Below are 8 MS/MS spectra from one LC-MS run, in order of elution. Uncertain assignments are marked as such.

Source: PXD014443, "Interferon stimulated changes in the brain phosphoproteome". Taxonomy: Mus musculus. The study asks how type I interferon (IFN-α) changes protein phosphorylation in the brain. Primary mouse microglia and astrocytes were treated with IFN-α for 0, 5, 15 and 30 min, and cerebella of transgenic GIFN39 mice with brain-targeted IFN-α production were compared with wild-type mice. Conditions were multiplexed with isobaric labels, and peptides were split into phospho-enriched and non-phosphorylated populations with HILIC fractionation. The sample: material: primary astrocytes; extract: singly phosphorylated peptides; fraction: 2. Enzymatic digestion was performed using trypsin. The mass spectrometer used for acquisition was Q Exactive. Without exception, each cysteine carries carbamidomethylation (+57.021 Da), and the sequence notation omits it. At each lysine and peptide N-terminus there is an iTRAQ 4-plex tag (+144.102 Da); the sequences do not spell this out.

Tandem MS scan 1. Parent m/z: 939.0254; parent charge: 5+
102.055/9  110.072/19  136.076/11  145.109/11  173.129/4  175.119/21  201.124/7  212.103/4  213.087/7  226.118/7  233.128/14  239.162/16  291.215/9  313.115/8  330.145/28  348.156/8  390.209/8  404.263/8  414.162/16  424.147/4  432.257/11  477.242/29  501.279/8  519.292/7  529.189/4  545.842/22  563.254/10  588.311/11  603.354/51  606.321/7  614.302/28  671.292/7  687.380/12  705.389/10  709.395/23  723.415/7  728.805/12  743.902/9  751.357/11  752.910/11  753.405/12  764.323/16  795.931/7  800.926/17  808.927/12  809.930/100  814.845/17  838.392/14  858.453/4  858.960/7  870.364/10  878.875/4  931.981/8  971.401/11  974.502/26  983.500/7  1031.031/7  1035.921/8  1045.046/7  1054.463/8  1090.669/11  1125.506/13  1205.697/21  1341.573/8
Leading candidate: SSISSVLKDPDSNPYS[Phospho]LLDNTESDQTADTDASESHHSTNR selected as M+2
Probability correct: 40%
Competing matches: SSISSVLKDPDSNPYSLLDNTES[Phospho]DQTADTDASESHHSTNR selected as M+2 (25%); SSISSVLKDPDSNPYSLLDNT[Phospho]ESDQTADTDASESHHSTNR selected as M+2 (15%); SSISSVLKDPDSNPY[Phospho]SLLDNTESDQTADTDASESHHSTNR selected as M+2 (5%)
Assignments for the leading candidate:
- b13++, 809.93
- b9++, 603.35
- y4+, 477.24
- y5+, 614.30
- b16-H3PO4++, 974.50
- b11++, 709.40
- b8++, 545.84
- y1+, 175.12
- b9+, 1205.70
- immonium H, 110.07
- y15++, 814.85
- b13-H2O++, 800.93
- y14++, 764.32
- internal PDSN, 414.16
- y7+, 838.39
- y10+, 1125.51
- b6-H2O+, 687.38
- y13++, 728.81
- b12++ isotope, 753.41
- y18-NH3++, 971.40
- whole tag, 145.11
- immonium Y, 136.08
- b8+, 1090.67
- b3+, 432.26
- b5-H2O+, 588.31
- y6+, 751.36
- b12++, 752.91
- y10++, 563.25
- b6+, 705.39
- y16-NH3++, 870.36
- b12-H2O++, 743.90
- immonium E, 102.06
- y3+, 390.21
- y19-NH3++, 1035.92
- a3+, 404.26
- y12+, 1341.57
- y9+, 1054.46
- b4-H2O+, 501.28
- b5+, 606.32
- b17-H3PO4++, 1031.03
- b14++ isotope, 858.96
- y12++, 671.29
- internal DP, 213.09
- b4+, 519.29
- internal SI, 201.12
- internal NP, 212.10
- y16++, 878.88
- b14++, 858.45
- internal SI-CO, 173.13

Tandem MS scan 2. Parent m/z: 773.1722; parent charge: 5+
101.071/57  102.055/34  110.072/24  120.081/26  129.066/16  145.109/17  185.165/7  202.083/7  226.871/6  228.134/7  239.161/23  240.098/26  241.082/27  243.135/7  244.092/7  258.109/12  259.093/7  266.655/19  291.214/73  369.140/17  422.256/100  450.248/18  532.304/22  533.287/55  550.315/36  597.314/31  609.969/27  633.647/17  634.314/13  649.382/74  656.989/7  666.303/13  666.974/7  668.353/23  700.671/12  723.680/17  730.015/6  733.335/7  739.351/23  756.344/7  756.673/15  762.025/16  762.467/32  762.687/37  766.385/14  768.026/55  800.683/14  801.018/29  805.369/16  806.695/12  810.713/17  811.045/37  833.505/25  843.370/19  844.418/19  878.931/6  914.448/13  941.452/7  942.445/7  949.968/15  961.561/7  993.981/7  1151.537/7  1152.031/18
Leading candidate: ASFFAASDENHRPLS[Phospho]AASNSDQLEEQALVQMK selected as M+2
Probability correct: 90%
Modified residues: phosphorylation on S15
Elemental formula: C156[13C]6H256N45[15N]2O58PS
Cleavages seen: 17 of 31
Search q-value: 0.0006
Assignments:
- y2+, 422.26
- y4+, 649.38
- y1+, 291.21
- immonium Q, 101.07
- y3-NH3+, 533.29
- y3+, 550.32
- immonium E, 102.06
- y5+, 762.47
- b4+, 597.31
- b21+++ isotope, 801.02
- internal EE-H2O, 241.08
- internal EQ-H2O, 240.10
- immonium F, 120.08
- y6+, 833.51
- immonium H, 110.07
- b5+, 668.35
- b12++, 739.35
- y3-H2O+, 532.30
- b22+++, 843.37
- b14++, 844.42
- b3+, 450.25
- b21-H3PO4++ isotope, 1152.03
- whole tag, 145.11
- b17-H3PO4++, 949.97
- b21+++, 800.68
- b17+++, 666.30
- b16-H3PO4++, 914.45
- internal EQ, 258.11
- y7+, 961.56
- internal VQ, 228.13
- internal LE, 243.14
- b8+, 941.45
- b21-H3PO4++, 1151.54
- internal EE, 259.09
- b19+++, 733.34
- internal SN, 202.08
- internal EN, 244.09
- b15-H3PO4++, 878.93

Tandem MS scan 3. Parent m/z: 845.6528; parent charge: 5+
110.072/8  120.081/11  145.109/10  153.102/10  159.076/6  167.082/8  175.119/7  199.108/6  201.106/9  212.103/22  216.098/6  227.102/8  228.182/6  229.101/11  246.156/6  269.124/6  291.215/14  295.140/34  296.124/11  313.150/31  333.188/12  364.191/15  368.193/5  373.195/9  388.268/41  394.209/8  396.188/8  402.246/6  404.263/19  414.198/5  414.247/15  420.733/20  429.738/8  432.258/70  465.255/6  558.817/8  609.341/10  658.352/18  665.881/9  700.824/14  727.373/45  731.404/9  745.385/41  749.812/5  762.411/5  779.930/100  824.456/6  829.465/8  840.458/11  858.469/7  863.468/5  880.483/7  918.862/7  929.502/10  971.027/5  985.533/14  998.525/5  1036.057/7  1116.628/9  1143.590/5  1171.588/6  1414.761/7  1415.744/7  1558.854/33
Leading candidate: TSVPESIASAGTGS[Phospho]PSKIITPNTVPMLTPRPYSQPK selected as M+2
Probability correct: 50%
Competing matches: TSVPESIAS[Phospho]AGTGSPSKIITPNTVPMLTPRPYSQPK selected as M+2 (20%); TSVPESIASAGTGSPS[Phospho]KIITPNTVPMLTPRPYSQPK selected as M+2 (15%); TSVPESIASAGT[Phospho]GSPSKIITPNTVPMLTPRPYSQPK selected as M+2 (10%)
Assignments for the leading candidate:
- y12++, 779.93
- b3+, 432.26
- b6-H2O+, 727.37
- y2+, 388.27
- b6+, 745.39
- internal TPN-H2O, 295.14
- y12+, 1558.85
- internal TPN, 313.15
- internal PN, 212.10
- a3+, 404.26
- b5+, 658.35
- b3-H2O+, 414.25
- y1+, 291.22
- y16++, 985.53
- b2+, 333.19
- internal PM, 229.10
- b7-H2O+, 840.46
- whole tag, 145.11
- b8+, 929.50
- y9++, 609.34
- y8+, 1116.63
- y11++, 731.40
- internal PM-CO, 201.11
- y10++, 665.88
- internal PE, 227.10
- y8++, 558.82
- y13++, 829.47
- y17++, 1036.06
- b7+, 858.47
- internal TP, 199.11
- b1+, 246.16
- internal NT, 216.10
- internal AS, 159.08
- y6+, 863.47
- b9-H2O+, 998.53
- internal TPNT, 414.20
- b18-H3PO4++, 971.03

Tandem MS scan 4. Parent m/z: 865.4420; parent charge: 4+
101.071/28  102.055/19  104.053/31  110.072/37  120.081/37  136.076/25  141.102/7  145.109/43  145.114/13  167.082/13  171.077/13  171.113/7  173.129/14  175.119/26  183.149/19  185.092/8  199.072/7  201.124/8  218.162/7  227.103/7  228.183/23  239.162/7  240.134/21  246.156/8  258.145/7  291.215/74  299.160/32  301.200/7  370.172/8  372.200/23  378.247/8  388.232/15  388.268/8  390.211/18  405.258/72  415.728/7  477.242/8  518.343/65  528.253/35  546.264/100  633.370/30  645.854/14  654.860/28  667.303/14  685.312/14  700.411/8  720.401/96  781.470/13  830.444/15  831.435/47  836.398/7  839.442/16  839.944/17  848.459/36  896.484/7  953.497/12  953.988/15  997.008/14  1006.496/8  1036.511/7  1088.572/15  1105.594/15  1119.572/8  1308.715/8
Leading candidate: TGSSS[Phospho]PPGGLSKPGSQLDSMLGSLQSDLNK selected as M+1
Probability correct: 85%
Modified residues: phosphorylation on S5
Elemental formula: C134[13C]9H242N38[15N]3O53PS
Cleavages seen: 11 of 29
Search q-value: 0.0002
Assignments:
- b5-H3PO4+, 546.26
- y5+, 720.40
- y1+, 291.22
- y2+, 405.26
- y3+, 518.34
- y6-NH3+, 831.44
- whole tag, 145.11
- y6+, 848.46
- immonium M, 104.05
- y4+, 633.37
- immonium Q, 101.07
- b3-H2O+, 372.20
- internal GLS-H2O, 240.13
- b3+, 390.21
- y6-H2O+, 830.44
- y9+, 1105.59
- b17++, 953.99
- y2-NH3+, 388.23
- y9-NH3+, 1088.57
- internal LS-CO, 173.13
- internal PGSQ, 370.17
- internal LS, 201.12
- b4+, 477.24
- b1+, 246.16
- internal GL, 171.11
- a1+, 218.16
- internal GLS, 258.15
- y6-H2O++, 415.73

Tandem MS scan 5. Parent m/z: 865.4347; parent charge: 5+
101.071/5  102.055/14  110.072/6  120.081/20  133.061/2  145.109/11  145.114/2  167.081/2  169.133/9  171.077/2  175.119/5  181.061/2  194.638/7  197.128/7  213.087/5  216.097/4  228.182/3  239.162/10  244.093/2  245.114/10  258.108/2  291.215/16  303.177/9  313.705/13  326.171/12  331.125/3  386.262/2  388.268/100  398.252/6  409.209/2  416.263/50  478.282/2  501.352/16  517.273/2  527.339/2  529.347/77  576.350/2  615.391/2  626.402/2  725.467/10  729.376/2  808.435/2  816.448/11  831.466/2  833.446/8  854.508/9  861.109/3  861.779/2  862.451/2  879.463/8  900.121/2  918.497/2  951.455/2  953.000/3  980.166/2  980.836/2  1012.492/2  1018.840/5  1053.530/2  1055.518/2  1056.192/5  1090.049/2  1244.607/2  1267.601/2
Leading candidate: ASLLPVETSQDLEDKMEGSFGS[Phospho]PSKQESSENLPK selected as M+2
Probability correct: 85%
Modified residues: phosphorylation on S22
Elemental formula: C171[13C]12H299N44[15N]4O67PS
Cleavages seen: 13 of 33
Assignments:
- y2+, 388.27
- b4+, 529.35
- b3+, 416.26
- immonium F, 120.08
- y1+, 291.22
- y3+, 501.35
- immonium E, 102.06
- internal PVE, 326.17
- y12++, 816.45
- whole tag, 145.11
- b6+, 725.47
- b7+, 854.51
- b2+, 303.18
- internal PV-CO, 169.13
- y14-H3PO4++, 879.46
- internal PV, 197.13
- y2++, 194.64
- b3-H2O+, 398.25
- immonium Q, 101.07
- internal SQ, 216.10
- y15-H3PO4++, 953.00
- internal SQD, 331.13
- y4+, 615.39
- y7+, 918.50
- internal QD, 244.09
- b5+, 626.40
- y6+, 831.47
- internal QE, 258.11
- internal EDK, 517.27

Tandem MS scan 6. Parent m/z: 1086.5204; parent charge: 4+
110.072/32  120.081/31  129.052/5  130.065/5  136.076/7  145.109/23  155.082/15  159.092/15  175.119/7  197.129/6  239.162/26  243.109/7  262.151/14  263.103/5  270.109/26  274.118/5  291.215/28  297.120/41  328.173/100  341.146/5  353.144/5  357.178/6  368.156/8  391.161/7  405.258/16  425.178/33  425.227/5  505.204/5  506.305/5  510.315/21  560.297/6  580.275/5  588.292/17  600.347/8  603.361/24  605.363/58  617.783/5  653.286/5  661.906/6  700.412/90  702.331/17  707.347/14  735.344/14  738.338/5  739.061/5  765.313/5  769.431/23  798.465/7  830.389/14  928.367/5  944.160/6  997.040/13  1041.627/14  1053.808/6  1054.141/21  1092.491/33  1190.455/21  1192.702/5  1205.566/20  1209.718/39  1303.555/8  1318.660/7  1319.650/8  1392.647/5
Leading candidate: GGS[Phospho]PYNQFDIIPGDTLGGHTGPAGDSWLPAKS[Phospho]PPTNK selected as M+1
Probability correct: 99%
Modified residues: phosphorylation on S3 and phosphorylation on S32
Elemental formula: C179[13C]9H287N48[15N]3O63P2
Cleavages seen: 8 of 36
Assignments:
- b3-H3PO4+, 328.17
- y5+, 700.41
- y9-H3PO4++, 605.36
- y9-H3PO4+, 1209.72
- b9-H3PO4+, 1092.49
- immonium H, 110.07
- immonium F, 120.08
- y1+, 291.22
- internal PGD, 270.11
- y4+, 603.36
- whole tag, 145.11
- y6-H3PO4+, 769.43
- b9+, 1190.46
- b10-H3PO4+, 1205.57
- b5-H3PO4+, 588.29
- b6-H3PO4+, 702.33
- y2+, 405.26
- immonium W, 159.09
- internal PG, 155.08
- y7-H3PO4+, 1041.63
- b7-H3PO4+, 830.39
- y17-H3PO4++, 997.04
- b10+, 1303.56
- internal NQ, 243.11
- y12-H3PO4++, 798.47
- b11-H3PO4+, 1318.66
- immonium Y, 136.08
- internal QFD, 391.16
- y10-H3PO4++, 661.91
- b7+, 928.37
- internal PAGD, 341.15
- internal FD, 263.10
- y3+, 506.31
- b4-H3PO4+, 425.23
- internal NQFD, 505.20
- internal SW, 274.12

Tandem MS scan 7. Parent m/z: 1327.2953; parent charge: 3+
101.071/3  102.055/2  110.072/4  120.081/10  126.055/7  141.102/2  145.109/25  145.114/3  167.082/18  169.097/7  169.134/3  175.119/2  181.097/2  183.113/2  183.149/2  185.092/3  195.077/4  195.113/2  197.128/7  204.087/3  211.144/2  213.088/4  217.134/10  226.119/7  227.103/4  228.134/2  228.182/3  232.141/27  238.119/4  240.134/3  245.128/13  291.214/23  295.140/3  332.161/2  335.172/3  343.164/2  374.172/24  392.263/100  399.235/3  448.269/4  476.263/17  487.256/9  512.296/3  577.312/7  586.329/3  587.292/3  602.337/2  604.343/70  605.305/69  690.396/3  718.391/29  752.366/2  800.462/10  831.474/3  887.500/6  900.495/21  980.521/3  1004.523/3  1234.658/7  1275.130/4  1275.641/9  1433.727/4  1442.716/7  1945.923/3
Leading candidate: SPFEIIS[Phospho]PPAS[Phospho]PPEMTGQ[Deamidated]RVPSAPGQESPVPDTK
Probability correct: 40%
Competing matches: SPFEIIS[Phospho]PPAS[Phospho]PPEMTGQRVPSAPGQ[Deamidated]ESPVPDTK (35%); SPFEIIS[Phospho]PPAS[Phospho]PPEMTGQRVPSAPGQESPVPDTK selected as M+1 (10%)
Assignments for the leading candidate:
- y2+, 392.26
- y4+, 604.34
- b4+, 605.31
- b5+, 718.39
- b1+, 232.14
- whole tag, 145.11
- internal PFE, 374.17
- y1+, 291.21
- b7-H3PO4+, 900.50
- internal PS-H2O, 167.08
- b3+, 476.26
- internal PF, 245.13
- immonium F, 120.08
- y6+, 800.46
- internal PF-CO, 217.13
- internal PFEI, 487.26
- y23++, 1275.64
- a4+, 577.31
- internal APG, 226.12
- internal PA, 169.10
- internal VP, 197.13
- y27-H3PO4++, 1442.72
- y7+, 887.50
- a3+, 448.27
- internal PD, 213.09
- internal PE, 227.10
- immonium Q, 101.07
- a5+, 690.40
- internal PS, 185.09
- b4-H2O+, 587.29
- internal VP-CO, 169.13
- b6+, 831.47
- y4-H2O+, 586.33
- internal PP, 195.11
- internal PA-CO, 141.10
- immonium E, 102.06

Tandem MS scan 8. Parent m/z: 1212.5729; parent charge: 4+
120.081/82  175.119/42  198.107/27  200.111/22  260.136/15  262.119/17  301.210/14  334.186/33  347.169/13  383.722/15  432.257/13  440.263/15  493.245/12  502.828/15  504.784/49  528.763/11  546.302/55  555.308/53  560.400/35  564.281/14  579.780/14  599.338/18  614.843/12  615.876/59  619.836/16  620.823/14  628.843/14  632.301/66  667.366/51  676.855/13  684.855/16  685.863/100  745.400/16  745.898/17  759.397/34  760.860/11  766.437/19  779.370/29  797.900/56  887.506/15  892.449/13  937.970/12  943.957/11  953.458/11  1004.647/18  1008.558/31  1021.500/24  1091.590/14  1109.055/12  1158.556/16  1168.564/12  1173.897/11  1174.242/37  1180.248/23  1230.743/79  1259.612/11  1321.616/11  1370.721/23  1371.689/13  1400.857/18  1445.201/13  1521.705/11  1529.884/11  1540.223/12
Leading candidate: RPPGDVLETFNFLEN[Deamidated]ADDS[Phospho]DEEENDMIEGIPEGKDKLR
Probability correct: 45%
Competing matches: RPPGDVLETFNFLENADDS[Phospho]DEEENDMIEGIPEGKDKLR selected as M+1 (35%); RPPGDVLETFNFLENADDS[Phospho]DEEEN[Deamidated]DMIEGIPEGKDKLR (10%)
Assignments for the leading candidate:
- b11++, 685.86
- immonium F, 120.08
- y8+, 1230.74
- y8++, 615.88
- b9-H2O++, 546.30
- b9++, 555.31
- b5+, 667.37
- b8++, 504.78
- y1+, 175.12
- y3+, 560.40
- b12++, 759.40
- b5++, 334.19
- b8+, 1008.56
- b11+, 1370.72
- b6+, 766.44
- y6+, 1004.65
- y10+, 1400.86
- internal FN, 262.12
- b10-H2O++, 619.84
- y6++, 502.83
- y13++, 887.51
- b6++, 383.72
- b7++, 440.26
- b10++, 628.84
- b9-H2O+, 1091.59
- b1+, 301.21
- b11-H2O++, 676.86
- b15++, 937.97
- y11+, 1529.88